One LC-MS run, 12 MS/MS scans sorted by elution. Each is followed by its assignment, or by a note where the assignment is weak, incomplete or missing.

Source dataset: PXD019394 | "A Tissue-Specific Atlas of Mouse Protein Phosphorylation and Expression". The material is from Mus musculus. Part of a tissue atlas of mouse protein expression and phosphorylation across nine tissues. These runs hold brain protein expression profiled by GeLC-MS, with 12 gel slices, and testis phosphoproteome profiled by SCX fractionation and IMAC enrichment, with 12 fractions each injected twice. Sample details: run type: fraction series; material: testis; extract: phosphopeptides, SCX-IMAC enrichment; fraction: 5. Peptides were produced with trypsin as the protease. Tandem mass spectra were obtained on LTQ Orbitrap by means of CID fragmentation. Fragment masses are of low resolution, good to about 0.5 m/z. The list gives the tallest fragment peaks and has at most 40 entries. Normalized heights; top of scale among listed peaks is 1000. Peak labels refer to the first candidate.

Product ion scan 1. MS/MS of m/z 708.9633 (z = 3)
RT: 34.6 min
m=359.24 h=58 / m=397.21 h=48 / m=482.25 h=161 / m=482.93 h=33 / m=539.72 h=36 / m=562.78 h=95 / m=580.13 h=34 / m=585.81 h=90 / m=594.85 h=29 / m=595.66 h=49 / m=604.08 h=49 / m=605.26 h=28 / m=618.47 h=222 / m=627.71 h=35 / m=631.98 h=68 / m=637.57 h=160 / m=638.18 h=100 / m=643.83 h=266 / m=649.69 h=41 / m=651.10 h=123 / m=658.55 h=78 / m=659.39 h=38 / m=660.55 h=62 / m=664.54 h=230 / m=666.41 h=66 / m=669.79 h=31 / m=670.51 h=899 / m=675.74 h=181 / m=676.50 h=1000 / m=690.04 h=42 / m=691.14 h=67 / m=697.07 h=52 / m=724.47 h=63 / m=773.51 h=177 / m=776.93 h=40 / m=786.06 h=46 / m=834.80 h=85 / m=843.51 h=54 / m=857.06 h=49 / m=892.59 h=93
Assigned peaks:
parent-H3PO4³⁺	676.50
y13²⁺	773.51
y8²⁺ or b5-H3PO4	482.25
y15²⁺	892.59
b15-H3PO4²⁺	834.80
b13-H3PO4²⁺	666.41
y13-H3PO4²⁺	724.47
y11²⁺	660.55
y3	359.24
y15-H3PO4²⁺	843.51
y10²⁺	604.08
y14²⁺	857.06
y9²⁺	539.72
b5	580.13
Ranking:
* S[Phospho]SSAS[Phospho]PELKDGLPRT[Phospho]PSR	0.40
* SSS[Phospho]AS[Phospho]PELKDGLPRT[Phospho]PSR	0.25
* SS[Phospho]SAS[Phospho]PELKDGLPRT[Phospho]PSR	0.25
The fragments leave the site open.

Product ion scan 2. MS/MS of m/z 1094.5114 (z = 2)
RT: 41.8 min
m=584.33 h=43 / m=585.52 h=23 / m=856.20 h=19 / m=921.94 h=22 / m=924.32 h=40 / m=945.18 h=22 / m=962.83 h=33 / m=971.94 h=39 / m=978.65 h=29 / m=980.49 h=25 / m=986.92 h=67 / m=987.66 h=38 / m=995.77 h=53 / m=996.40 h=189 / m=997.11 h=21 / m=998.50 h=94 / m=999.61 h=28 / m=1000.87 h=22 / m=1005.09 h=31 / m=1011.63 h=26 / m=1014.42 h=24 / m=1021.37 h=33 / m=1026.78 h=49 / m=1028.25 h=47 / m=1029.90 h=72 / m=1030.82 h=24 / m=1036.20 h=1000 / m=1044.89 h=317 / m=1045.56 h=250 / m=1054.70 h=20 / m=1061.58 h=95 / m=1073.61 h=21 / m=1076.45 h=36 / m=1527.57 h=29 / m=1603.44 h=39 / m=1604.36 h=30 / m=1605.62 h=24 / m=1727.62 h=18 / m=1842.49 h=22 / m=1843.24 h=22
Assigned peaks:
parent-H3PO4²⁺	1044.89
y9	998.50
b5	584.33
b9-H3PO4	924.32
b13	1527.57
y9 iso1	999.61
y9-H2O	980.49
y16²⁺	945.18
b15	1727.62
Ranking:
* GLQERPSSS[Phospho]S[Phospho]PQLTVDVVK as its M+1 isotope	0.30
* GLQERPS[Phospho]SSS[Phospho]PQLTVDVVK as its M+1 isotope	0.25
* GLQERPSS[Phospho]SS[Phospho]PQLTVDVVK as its M+1 isotope	0.20
The fragments leave the site open.

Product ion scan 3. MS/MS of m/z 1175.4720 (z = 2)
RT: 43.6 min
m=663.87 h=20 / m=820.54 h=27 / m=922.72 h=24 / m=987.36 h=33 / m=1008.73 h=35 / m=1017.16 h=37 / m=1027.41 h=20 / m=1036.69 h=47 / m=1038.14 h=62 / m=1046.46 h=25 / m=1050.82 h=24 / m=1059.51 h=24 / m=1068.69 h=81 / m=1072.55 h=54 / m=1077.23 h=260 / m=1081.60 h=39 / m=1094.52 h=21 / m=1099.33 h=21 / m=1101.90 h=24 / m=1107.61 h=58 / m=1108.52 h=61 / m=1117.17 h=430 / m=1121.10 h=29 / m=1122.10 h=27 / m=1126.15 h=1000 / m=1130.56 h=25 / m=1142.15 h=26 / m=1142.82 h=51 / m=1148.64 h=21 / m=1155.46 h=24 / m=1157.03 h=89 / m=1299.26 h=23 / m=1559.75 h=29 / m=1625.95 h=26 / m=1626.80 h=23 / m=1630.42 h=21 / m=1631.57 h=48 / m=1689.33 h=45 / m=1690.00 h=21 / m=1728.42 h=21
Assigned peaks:
parent-H3PO4²⁺	1126.15
b18-H3PO4²⁺	1038.14
b19-H3PO4²⁺	1081.60
y8	820.54
b10	1299.26
y11-NH3	1148.64
Ranking:
* FSHS[Phospho]YLSDS[Phospho]DTEAKLTETSA as its M+1 isotope	0.20
* FSHSYLS[Phospho]DS[Phospho]DTEAKLTETSA as its M+1 isotope	0.20
* FS[Phospho]HSYLSDS[Phospho]DTEAKLTETSA as its M+1 isotope	0.10
* FSHS[Phospho]YLS[Phospho]DSDTEAKLTETSA as its M+1 isotope	0.10
The fragments leave the site open.

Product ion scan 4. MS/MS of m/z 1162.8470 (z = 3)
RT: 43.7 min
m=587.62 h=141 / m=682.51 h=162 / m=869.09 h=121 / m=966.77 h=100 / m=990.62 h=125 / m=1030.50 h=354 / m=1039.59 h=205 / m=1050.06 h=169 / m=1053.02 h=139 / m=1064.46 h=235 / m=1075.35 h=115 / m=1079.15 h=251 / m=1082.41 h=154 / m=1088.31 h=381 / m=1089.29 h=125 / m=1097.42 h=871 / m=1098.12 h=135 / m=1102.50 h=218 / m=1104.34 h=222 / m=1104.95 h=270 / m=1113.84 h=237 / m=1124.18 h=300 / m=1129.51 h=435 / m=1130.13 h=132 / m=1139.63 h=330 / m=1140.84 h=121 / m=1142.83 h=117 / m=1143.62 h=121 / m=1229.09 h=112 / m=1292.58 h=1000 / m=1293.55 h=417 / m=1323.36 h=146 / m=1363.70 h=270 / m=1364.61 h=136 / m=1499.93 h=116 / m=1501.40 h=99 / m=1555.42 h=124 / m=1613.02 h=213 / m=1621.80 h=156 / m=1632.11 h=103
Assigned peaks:
y12	1292.58
b21-H3PO4²⁺	1097.42
y12 iso1	1293.55
y22²⁺	1139.63
y13	1363.70
b30-H2O²⁺	1613.02
y13²⁺	682.51
b31-H3PO4²⁺	1621.80
y21²⁺	1082.41
b11	1323.36
y13 iso1	1364.61
b20²⁺	1098.12
parent-H3PO4³⁺	1130.13
y19²⁺	990.62
b28²⁺	1501.40
Ranking:
* DSN[Deamidated]T[Phospho]SYTETKDPSC[Carbamidomethyl]GQEAAAPSGPQLQVLEPK	0.30
* DSNTS[Phospho]YTETKDPSC[Carbamidomethyl]GQEAAAPSGPQLQVLEPK as its M+1 isotope	0.15
* DS[Phospho]NTSYTETKDPSC[Carbamidomethyl]GQEAAAPSGPQLQVLEPK as its M+1 isotope	0.15
* DSNT[Phospho]SYTETKDPSC[Carbamidomethyl]GQEAAAPSGPQLQVLEPK as its M+1 isotope	0.05

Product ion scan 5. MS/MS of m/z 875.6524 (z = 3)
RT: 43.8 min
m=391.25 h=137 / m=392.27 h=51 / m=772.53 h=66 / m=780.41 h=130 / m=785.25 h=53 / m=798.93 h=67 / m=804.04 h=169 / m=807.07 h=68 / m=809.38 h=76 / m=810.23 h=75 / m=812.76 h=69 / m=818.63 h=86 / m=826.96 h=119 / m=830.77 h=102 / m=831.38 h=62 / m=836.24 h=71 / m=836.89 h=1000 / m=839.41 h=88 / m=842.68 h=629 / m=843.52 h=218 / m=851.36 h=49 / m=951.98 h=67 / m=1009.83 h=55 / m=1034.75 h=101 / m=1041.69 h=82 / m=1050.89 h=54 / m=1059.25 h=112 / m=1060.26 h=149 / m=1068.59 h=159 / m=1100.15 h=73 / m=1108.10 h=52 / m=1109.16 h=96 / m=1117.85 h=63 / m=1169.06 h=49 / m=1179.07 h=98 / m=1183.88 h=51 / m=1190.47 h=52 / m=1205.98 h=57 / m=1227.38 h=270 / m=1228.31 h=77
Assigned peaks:
parent-H3PO4³⁺	842.68
y20²⁺	1227.38
b19-H3PO4²⁺	1068.59
b10	1060.26
y3	391.25
b18-H2O²⁺	1034.75
y20³⁺	818.63
b15-H3PO4²⁺	807.07
b14²⁺	772.53
y13-H2O²⁺	831.38
y16²⁺	1009.83
y6	785.25
b21-H3PO4²⁺	1190.47
y3 iso1	392.27
y19²⁺	1183.88
Ranking:
* AVSGYQSHDDSS[Phospho]DNS[Phospho]EC[Carbamidomethyl]SFPFK as its M+1 isotope	0.30
* AVSGYQSHDDSS[Phospho]DNSEC[Carbamidomethyl]S[Phospho]FPFK as its M+1 isotope	0.30
* AVSGYQSHDDSSDNS[Phospho]EC[Carbamidomethyl]S[Phospho]FPFK as its M+1 isotope	0.15
The fragments leave the site open.

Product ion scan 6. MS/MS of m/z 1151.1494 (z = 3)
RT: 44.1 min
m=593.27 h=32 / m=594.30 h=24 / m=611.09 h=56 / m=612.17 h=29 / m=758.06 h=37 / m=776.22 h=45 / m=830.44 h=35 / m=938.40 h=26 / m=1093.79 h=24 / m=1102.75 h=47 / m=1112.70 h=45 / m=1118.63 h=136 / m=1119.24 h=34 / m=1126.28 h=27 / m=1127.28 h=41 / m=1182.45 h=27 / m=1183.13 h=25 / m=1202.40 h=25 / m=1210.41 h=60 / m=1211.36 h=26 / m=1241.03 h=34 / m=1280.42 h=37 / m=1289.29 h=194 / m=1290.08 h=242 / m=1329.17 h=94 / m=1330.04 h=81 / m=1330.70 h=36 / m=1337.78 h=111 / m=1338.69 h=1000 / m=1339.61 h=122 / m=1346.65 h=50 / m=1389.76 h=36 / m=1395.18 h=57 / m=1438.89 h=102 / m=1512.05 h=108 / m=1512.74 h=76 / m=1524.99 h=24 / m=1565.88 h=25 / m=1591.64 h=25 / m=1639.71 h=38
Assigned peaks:
y27²⁺	1338.69
y26²⁺	1290.08
parent-H3PO4³⁺	1118.63
y30²⁺	1512.05
y29²⁺	1438.89
y28²⁺	1395.18
b8	776.22
y8	830.44
y26-H3PO4²⁺	1241.03
y23²⁺	1182.45
y17²⁺	938.40
Ranking:
* AAQSAFSIPSAGGGGGPYGSQ[Deamidated]DS[Phospho]VHSS[Phospho]PEDSVGAR	0.60
* AAQSAFSIPSAGGGGGPYGS[Phospho]QDSVHSS[Phospho]PEDSVGAR as its M+1 isotope	0.05
* AAQSAFSIPSAGGGGGPYGSQDS[Phospho]VHSS[Phospho]PEDSVGAR as its M+1 isotope	0.05

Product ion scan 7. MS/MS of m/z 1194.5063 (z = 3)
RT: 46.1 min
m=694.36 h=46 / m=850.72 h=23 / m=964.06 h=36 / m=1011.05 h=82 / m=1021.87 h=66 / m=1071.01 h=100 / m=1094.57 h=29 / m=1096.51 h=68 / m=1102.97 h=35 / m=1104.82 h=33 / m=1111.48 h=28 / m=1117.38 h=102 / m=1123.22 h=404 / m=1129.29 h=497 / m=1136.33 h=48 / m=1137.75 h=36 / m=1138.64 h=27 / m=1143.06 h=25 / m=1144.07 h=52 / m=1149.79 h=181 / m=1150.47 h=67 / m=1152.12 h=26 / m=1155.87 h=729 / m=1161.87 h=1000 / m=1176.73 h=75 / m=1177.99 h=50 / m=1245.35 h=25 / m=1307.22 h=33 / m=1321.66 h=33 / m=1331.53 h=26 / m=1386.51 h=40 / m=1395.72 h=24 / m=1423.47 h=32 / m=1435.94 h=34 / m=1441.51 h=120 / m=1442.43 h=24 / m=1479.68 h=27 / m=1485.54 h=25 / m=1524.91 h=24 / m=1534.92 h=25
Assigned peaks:
parent-H3PO4³⁺	1161.87
y20-H3PO4²⁺	1129.29
y13 or y25-H2O²⁺	1441.51
b18²⁺	1071.01
y18²⁺	1011.05
b18-H3PO4²⁺	1021.87
y20²⁺	1177.99
y6	694.36
y24²⁺	1386.51
b27-H3PO4²⁺	1479.68
b25-H3PO4²⁺	1395.72
Ranking:
* S[Phospho]SARLSQSSQDS[Phospho]S[Phospho]PVRNLPSFGTEEPAYSTR	0.20
* SS[Phospho]ARLSQSSQDS[Phospho]S[Phospho]PVRNLPSFGTEEPAYSTR	0.15
* SSARLS[Phospho]QSSQDS[Phospho]S[Phospho]PVRNLPSFGTEEPAYSTR	0.15
* SSARLSQS[Phospho]SQDS[Phospho]S[Phospho]PVRNLPSFGTEEPAYSTR	0.05
The fragments leave the site open.

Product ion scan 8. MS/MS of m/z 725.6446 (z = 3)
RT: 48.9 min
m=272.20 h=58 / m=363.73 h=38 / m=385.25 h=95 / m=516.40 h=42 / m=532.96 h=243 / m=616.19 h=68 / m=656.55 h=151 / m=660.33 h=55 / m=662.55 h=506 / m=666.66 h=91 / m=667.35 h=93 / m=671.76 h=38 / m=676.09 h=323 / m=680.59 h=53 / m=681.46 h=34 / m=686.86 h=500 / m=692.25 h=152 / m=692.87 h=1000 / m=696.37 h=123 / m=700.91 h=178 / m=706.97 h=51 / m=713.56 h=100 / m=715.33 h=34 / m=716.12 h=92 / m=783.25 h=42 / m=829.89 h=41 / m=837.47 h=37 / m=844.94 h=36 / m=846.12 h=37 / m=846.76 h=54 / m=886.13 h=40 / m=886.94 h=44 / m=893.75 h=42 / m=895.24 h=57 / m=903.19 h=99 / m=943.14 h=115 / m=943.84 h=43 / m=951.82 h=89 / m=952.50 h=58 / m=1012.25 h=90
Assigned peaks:
parent-H3PO4³⁺	692.87
b13-H3PO4²⁺	676.09
y10²⁺	532.96
y12²⁺	696.37
b8 or b17-H2O²⁺	943.14
b17-H3PO4²⁺	903.19
y3	385.25
b13-H2O²⁺ or b13-NH3²⁺	716.12
b9-H3PO4	1012.25
b17²⁺ or b18-H3PO4²⁺	951.82
y11²⁺	616.19
y2	272.20
b16²⁺	895.24
b16-H3PO4²⁺	846.76
b7	783.25
y4	516.40
b15²⁺	829.89
y6²⁺	363.73
Ranking:
* RSSDS[Phospho]GLC[Carbamidomethyl]S[Phospho]PPGSPLMLPR as its M+1 isotope	0.20
* RSS[Phospho]DSGLC[Carbamidomethyl]S[Phospho]PPGSPLMLPR as its M+1 isotope	0.20
* RS[Phospho]SDSGLC[Carbamidomethyl]S[Phospho]PPGSPLMLPR as its M+1 isotope	0.15
* RSSDS[Phospho]GLC[Carbamidomethyl]SPPGS[Phospho]PLMLPR as its M+1 isotope	0.10
The fragments leave the site open.

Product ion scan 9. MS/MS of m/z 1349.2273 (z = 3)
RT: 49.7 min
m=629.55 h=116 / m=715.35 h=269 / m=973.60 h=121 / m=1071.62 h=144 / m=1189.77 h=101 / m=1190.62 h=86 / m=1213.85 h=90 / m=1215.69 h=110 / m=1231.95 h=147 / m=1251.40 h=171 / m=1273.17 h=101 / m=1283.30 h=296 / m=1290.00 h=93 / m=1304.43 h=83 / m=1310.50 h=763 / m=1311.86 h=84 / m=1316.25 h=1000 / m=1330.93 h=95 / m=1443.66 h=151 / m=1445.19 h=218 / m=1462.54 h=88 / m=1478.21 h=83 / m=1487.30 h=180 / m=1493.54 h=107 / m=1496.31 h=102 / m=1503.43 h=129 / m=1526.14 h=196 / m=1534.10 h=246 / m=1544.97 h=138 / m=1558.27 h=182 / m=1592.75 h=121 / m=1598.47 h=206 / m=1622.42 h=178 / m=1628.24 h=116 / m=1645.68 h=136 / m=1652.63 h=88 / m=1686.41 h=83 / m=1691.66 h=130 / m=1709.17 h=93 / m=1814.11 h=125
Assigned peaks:
parent-H3PO4³⁺	1316.25
b12-H2O or y23-H3PO4²⁺	1310.50
y6	715.35
y25²⁺	1445.19
b13	1443.66
y9	1071.62
b27²⁺	1544.97
y29-H3PO4²⁺	1645.68
y20²⁺ or y31³⁺	1215.69
y26-H2O²⁺	1493.54
y21²⁺	1273.17
b30²⁺ or b31-H3PO4²⁺	1709.17
b11	1213.85
y12	1462.54
Ranking:
* SLSLQQQQQDGDN[Deamidated]GDSSKS[Phospho]T[Phospho]ETSDFENIESPLNER as its M+1 isotope	0.40

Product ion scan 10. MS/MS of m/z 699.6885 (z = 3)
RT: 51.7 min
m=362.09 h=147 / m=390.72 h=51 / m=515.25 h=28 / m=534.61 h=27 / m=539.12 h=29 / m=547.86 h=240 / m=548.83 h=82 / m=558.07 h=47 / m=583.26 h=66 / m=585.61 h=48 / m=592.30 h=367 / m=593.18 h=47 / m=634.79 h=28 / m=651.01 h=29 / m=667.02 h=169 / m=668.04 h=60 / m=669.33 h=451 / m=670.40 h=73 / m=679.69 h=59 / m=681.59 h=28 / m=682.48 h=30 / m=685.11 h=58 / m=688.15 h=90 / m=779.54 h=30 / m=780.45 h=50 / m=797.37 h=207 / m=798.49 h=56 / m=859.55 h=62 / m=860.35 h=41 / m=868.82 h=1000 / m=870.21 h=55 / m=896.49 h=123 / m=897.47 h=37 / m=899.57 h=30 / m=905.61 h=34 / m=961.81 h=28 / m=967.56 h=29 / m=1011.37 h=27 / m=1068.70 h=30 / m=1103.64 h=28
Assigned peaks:
y16²⁺	868.82
y5	669.33
b12-H2O²⁺	592.30
y6	797.37
parent-H3PO4³⁺	667.02
b3	362.09
y7	896.49
y5 iso1	670.40
y6 iso1	798.49
y6-NH3	780.45
y7 iso1	897.47
b17²⁺	905.61
y9	1068.70
b13²⁺	651.01
y8	967.56
b12-H3PO4	1103.64
b10²⁺	515.25
Ranking:
* PPS[Phospho]PPTGTLTTAVQPFHLR	0.98

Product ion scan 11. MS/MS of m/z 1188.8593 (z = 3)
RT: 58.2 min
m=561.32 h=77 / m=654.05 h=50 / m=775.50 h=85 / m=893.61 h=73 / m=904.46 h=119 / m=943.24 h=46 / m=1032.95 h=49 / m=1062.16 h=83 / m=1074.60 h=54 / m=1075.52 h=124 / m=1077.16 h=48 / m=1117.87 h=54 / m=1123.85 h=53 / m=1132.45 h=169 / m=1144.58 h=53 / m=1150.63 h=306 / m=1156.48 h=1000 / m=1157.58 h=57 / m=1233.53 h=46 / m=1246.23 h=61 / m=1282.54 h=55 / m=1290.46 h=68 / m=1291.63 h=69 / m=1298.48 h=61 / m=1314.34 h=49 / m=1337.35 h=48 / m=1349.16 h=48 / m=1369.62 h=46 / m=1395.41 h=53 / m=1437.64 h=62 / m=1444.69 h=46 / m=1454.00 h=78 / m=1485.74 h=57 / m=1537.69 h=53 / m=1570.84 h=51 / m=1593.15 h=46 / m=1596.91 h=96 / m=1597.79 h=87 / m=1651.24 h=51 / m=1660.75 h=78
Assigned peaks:
b11	1150.63
b11-H2O	1132.45
y8	904.46
y7	775.50
y5	561.32
y10	1074.60
y14	1570.84
Ranking:
* GS[Phospho]INGYHVNGAINDAESVDS[Phospho]LSEGLETLSIDAR as its M+1 isotope	0.10
* GSINGYHVNGAINDAES[Phospho]VDS[Phospho]LSEGLETLSIDAR as its M+1 isotope	0.10
* GS[Phospho]INGYHVNGAINDAES[Phospho]VDSLSEGLETLSIDAR as its M+1 isotope	0.10
* GS[Phospho]INGYHVNGAINDAESVDSLS[Phospho]EGLETLSIDAR as its M+1 isotope	0.05
The fragments leave the site open.

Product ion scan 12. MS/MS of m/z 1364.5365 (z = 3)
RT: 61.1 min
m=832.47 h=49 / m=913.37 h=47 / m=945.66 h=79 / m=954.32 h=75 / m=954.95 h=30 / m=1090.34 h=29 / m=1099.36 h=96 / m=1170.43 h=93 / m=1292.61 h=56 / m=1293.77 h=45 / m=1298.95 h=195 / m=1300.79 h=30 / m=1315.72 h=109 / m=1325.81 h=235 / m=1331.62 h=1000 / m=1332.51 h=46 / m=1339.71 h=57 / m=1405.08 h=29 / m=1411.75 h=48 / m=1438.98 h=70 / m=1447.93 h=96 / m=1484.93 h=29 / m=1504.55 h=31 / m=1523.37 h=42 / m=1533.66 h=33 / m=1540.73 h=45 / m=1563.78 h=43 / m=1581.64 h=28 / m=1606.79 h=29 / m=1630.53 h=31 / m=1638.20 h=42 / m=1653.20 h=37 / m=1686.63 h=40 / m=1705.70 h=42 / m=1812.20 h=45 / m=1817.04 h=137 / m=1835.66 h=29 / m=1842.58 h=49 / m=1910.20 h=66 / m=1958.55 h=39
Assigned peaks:
parent-H3PO4³⁺	1331.62
y30²⁺	1817.04
y9	1099.36
b25-H3PO4²⁺	1447.93
y10	1170.43
y15²⁺	954.32
b33-H3PO4²⁺	1910.20
y7	913.37
b27-H3PO4²⁺	1540.73
y28²⁺	1686.63
y18²⁺	1090.34
Ranking:
* SKQDPYIDS[Phospho]LSGS[Phospho]EDEASNPFC[Carbamidomethyl]FWAGENTNDM[Oxidation]FR as its M+1 isotope	0.20
* SKQDPYIDS[Phospho]LS[Phospho]GSEDEASNPFC[Carbamidomethyl]FWAGENTNDM[Oxidation]FR as its M+1 isotope	0.15
* SKQDPYIDSLS[Phospho]GS[Phospho]EDEASNPFC[Carbamidomethyl]FWAGENTNDM[Oxidation]FR as its M+1 isotope	0.15
* SKQDPYIDS[Phospho]LSGSEDEAS[Phospho]NPFC[Carbamidomethyl]FWAGENTNDM[Oxidation]FR as its M+1 isotope	0.10
The fragments leave the site open.